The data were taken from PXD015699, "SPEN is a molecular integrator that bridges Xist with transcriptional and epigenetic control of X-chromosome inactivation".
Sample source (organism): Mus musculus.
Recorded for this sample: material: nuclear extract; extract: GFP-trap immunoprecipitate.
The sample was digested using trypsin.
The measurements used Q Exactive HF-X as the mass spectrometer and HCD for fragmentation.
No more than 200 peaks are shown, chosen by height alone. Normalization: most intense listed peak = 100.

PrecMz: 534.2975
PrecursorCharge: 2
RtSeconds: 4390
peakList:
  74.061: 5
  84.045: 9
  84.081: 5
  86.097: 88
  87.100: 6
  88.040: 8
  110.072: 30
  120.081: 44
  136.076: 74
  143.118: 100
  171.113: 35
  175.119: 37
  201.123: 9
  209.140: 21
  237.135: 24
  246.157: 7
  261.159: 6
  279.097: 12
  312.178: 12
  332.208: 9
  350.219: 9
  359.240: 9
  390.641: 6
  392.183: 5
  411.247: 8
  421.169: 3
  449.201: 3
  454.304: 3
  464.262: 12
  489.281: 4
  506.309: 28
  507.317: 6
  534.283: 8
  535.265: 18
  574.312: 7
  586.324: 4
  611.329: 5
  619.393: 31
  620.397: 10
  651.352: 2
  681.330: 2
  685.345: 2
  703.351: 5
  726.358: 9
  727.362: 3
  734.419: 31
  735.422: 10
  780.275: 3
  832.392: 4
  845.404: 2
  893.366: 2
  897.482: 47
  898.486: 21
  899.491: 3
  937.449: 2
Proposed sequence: AVYDIFLAR (99%)
Protein: Transcription termination factor 2 (Ttf2, Q5NC05) | Observed mass: 1066.580 Da | Order not shown by the fragments: A1-V2
Annotation: 175.119 = y1 +R; 246.157 = y2 +A; 359.240 = y3 +L; 506.309 = y4 +F; 619.393 = y5 +I; 734.419 = y6 +D; 897.482 = y7 +Y; 171.113 = b2 +AV; 449.201 = b4 +YD; 489.281 = y4-NH3; 143.118 = a2; 261.159 = int IF; 279.097 = int YD; 392.183 = int YDI; 86.097 = immonium L/I; 88.040 = immonium D; 120.081 = immonium F; 136.076 = immonium Y; 87.100 = immonium L/I+i; 507.317 = y4+i; 620.397 = y5+i; 735.422 = y6+i; 898.486 = y7+i; 899.491 = y7+2i